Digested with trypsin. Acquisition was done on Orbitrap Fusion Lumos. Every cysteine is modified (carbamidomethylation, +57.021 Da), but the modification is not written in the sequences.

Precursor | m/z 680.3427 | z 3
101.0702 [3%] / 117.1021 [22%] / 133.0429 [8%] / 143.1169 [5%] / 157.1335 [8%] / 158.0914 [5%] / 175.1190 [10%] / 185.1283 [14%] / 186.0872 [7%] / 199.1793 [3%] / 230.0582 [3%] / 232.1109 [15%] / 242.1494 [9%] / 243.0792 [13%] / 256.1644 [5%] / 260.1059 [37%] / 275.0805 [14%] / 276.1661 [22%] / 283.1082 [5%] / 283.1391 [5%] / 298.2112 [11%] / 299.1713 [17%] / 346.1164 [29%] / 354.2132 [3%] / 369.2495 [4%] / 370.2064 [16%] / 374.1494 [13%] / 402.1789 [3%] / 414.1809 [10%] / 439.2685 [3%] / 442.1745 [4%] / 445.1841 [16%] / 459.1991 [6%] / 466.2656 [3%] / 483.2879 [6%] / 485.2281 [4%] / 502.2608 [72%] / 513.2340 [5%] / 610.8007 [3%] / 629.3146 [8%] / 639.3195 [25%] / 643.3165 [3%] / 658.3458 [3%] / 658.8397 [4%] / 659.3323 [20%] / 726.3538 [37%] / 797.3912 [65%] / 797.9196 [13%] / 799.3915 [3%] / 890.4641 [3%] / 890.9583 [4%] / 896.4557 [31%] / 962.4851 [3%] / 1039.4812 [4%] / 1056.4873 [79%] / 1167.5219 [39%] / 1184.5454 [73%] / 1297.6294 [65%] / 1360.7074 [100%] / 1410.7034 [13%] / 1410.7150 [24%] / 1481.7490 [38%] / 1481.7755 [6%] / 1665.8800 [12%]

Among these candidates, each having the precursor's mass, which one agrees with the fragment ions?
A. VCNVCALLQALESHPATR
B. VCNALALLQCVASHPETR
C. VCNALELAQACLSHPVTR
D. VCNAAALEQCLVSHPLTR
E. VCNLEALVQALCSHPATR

Option B.

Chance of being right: 0.99
Labelled peaks: [(101.0702, "Q immonium"), (133.0429, "C(cam) immonium"), (157.1335, "int AL-CO"), (158.0914, "y1-NH3+"), (175.1190, "y1+"), (185.1283, "int AL"), (186.0872, "int NA"), (232.1109, "a2+"), (242.1494, "int LQ"), (256.1644, "int ALA"), (260.1059, "b2+"), (275.0805, "int CN"), (276.1661, "y2+"), (298.2112, "int LAL"), (299.1713, "int NAL"), (346.1164, "int CNA"), (369.2495, "int ALAL"), (370.2064, "int NALA"), (374.1494, "b3+"), (402.1789, "int LQC"), (445.1841, "b4+"), (459.1991, "int CNAL"), (502.2608, "y4+"), (639.3195, "y5+"), (726.3538, "y6+"), (797.3912, "y7+"), (797.9196, "y14++"), (890.4641, "y16++"), (890.9583, "y16++ isotope"), (896.4557, "y8+"), (1056.4873, "y9+"), (1167.5219, "y10-NH3+"), (1184.5454, "y10+"), (1297.6294, "y11+"), (1410.7150, "y12+"), (1481.7490, "y13+"), (1665.8800, "y15+")]